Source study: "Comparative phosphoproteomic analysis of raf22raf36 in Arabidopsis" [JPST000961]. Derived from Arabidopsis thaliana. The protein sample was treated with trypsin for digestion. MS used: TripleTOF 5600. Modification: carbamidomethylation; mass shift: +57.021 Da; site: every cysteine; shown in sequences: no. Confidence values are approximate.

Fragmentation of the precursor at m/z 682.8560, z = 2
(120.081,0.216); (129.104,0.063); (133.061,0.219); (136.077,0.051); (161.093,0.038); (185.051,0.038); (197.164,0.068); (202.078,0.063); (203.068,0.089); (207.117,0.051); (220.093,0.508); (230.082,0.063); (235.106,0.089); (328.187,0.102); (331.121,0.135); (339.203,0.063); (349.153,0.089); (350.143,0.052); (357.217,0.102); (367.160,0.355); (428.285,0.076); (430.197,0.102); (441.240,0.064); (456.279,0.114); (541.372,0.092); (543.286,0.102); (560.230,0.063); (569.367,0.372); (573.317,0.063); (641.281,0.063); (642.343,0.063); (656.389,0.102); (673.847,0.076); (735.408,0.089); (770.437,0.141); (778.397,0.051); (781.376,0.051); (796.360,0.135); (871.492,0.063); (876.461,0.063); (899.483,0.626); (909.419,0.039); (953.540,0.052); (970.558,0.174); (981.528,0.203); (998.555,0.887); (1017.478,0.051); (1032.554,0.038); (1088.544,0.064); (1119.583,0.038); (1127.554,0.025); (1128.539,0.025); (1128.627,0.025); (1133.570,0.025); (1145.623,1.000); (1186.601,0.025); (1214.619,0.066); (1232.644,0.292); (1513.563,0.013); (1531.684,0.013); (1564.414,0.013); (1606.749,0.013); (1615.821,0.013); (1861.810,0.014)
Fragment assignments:
m/z 133.061: y1
m/z 220.093: y2
m/z 367.160: y3
m/z 796.360: y7
m/z 909.419: y8
m/z 357.217: b3
m/z 456.279: b4
m/z 569.367: b5
m/z 656.389: b6
m/z 770.437: b7
m/z 899.483: b8
m/z 998.555: b9
m/z 1145.623: b10
m/z 573.317: b10^2
m/z 1232.644: b11
m/z 203.068: y2-17
m/z 349.153: y3-18
m/z 339.203: b3-18
m/z 441.240: b8-18^2
m/z 981.528: b9-17
m/z 1214.619: b11-18
m/z 428.285: a4
m/z 541.372: a5
m/z 871.492: a8
m/z 970.558: a9
m/z 673.847: precursor-18^2
m/z 235.106: int FS
m/z 328.187: int LDV
m/z 120.081: imm. F
Assignment: KLDVISNEVFSN - confident
Modifications: none | Elemental formula: C60H97N15O21 | Monoisotopic mass: 1363.6983 Da | Error: -0.7 ppm | Bonds covered: 9 of 11 | Cleavage: one end was not made by the enzyme | Residues whose order the peaks leave open: K1-D3